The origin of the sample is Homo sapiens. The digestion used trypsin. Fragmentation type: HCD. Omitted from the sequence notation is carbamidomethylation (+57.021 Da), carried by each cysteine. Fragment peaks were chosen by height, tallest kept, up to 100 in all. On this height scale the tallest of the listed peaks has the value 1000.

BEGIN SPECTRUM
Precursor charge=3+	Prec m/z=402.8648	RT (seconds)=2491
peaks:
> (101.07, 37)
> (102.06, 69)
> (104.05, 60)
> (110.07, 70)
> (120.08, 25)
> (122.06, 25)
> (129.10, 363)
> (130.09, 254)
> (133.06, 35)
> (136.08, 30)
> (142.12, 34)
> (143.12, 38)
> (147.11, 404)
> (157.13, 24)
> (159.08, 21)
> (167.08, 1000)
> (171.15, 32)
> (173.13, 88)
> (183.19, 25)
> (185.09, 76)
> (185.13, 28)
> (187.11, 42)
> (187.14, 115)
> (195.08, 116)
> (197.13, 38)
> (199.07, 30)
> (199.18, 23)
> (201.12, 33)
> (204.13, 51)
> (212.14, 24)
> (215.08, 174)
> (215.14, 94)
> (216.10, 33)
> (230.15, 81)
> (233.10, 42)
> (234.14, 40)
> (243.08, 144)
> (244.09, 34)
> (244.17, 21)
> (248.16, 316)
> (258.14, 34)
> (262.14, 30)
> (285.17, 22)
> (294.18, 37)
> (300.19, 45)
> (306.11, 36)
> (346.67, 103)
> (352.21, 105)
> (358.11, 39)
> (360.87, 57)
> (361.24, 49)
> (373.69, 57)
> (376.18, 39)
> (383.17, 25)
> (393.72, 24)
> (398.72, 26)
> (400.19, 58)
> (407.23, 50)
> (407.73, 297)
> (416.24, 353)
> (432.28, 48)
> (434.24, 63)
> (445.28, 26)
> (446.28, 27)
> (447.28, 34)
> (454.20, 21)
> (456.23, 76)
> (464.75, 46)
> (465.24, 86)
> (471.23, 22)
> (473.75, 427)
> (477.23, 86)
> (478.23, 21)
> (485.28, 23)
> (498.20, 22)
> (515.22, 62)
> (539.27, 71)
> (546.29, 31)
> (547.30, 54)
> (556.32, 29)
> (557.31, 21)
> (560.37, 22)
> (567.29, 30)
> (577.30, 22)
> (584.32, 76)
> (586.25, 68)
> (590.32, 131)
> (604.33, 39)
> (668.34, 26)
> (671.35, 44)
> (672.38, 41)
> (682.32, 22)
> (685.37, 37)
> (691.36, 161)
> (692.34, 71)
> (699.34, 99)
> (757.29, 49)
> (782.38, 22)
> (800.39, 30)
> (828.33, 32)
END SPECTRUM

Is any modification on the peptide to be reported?
No reportable modification.

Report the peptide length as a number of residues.
The peptide has 10 residues.

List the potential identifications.
EMDQRDAITK
Probability: 99%

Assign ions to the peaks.
473.75: y8++, 147.11: y1, 129.10: y1-H2O, 416.24: y7++, 248.16: y2, 407.73: y7-NH3++, 130.09: y1-NH3, 243.08: b2-H2O, 352.21: y6++, 465.24: y8-NH3++, 230.15: y2-H2O, 539.27: y9++, 102.06: a1, 515.22: internal-DQRD, 104.05: imm(M), 400.19: internal-DQR, 407.23: y7-H2O++, 361.24: y3, 757.29: b6-H2O, 432.28: y4, 464.75: y8-H2O++, 233.10: a2, 358.11: b3-H2O, 101.07: imm(Q), 828.33: b7-H2O, 471.23: internal-QRDA

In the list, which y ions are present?
y1, y2, y3, y4, y6, y7, y8 and y9.